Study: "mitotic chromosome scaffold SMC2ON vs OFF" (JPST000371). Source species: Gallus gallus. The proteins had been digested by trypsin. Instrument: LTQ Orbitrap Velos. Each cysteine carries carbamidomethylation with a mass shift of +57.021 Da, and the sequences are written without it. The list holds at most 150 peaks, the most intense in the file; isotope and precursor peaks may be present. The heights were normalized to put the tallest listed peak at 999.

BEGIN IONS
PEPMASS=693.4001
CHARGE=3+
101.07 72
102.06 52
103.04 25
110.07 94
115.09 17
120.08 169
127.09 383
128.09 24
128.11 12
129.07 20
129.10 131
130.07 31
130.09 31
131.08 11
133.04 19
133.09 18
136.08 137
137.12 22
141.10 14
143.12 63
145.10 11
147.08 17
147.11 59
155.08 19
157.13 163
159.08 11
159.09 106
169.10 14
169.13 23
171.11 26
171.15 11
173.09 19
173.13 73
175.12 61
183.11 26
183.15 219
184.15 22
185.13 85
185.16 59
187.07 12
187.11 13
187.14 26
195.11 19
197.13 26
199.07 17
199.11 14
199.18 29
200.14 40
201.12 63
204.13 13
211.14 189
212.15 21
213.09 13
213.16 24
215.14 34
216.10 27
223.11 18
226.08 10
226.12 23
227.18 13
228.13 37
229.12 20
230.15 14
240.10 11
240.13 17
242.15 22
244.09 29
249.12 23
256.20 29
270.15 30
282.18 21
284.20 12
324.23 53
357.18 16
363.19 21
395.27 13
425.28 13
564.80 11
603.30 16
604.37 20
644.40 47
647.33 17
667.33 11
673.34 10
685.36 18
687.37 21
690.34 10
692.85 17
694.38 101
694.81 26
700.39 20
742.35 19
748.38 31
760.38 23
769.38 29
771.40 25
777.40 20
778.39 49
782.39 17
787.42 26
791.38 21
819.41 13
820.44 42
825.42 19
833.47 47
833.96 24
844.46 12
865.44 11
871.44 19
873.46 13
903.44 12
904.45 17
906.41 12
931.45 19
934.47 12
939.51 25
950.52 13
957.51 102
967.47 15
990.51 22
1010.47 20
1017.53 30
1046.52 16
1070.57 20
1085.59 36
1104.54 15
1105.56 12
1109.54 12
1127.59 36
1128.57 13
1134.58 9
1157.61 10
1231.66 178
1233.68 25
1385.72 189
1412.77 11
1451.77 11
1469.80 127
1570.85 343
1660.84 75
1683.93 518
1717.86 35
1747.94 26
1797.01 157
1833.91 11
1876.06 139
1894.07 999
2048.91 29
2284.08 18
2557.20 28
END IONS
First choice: ALPLLTGTQLIHTDKLSEK
Confidence: 99%
PTMs: none; Chemical formula: C93H160N24O29; Calculated mass: 2077.1783 Da; Backbone bonds with an ion: 11 of 18; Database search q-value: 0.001; Species: Gallus gallus; Observed mass: 2077.178 Da
Fragment annotation: imm Q at 101.07 | imm E at 102.06 | imm H at 110.07 | y1-H2O at 129.10 | y1-NH3 at 130.09 | int TG-CO at 131.08 | y1 at 147.11 | a2 at 157.13 | int TG at 159.08 | y3-H2O^2 at 173.09 | int LS-CO at 173.13 | int LS-H2O at 183.11 | int LP-CO at 183.15 | int LP-CO 13C at 184.15 | b2 at 185.13 | int LT-CO at 187.14 | int LT-H2O at 197.13 | int LL-CO at 199.18 | int LS at 201.12 | int LP at 211.14 | int LP 13C at 212.15 | int LT at 215.14 | int LL at 227.18 | int QL at 242.15 | b3 at 282.18 | int LPL at 324.23 | y3 at 363.19 | b4 at 395.27 | int PLLT at 425.28 | y5 at 604.37 | y14-NH3^2 at 777.40 | y7 at 820.44 | y15-H2O^2 at 833.47 | y15-NH3^2 at 833.96 | y8 at 957.51 | y12 at 1412.77 | y13 at 1469.80 | y14 at 1570.85 | y15 at 1683.93 | y16 at 1797.01 | y17-H2O at 1876.06 | y17 at 1894.07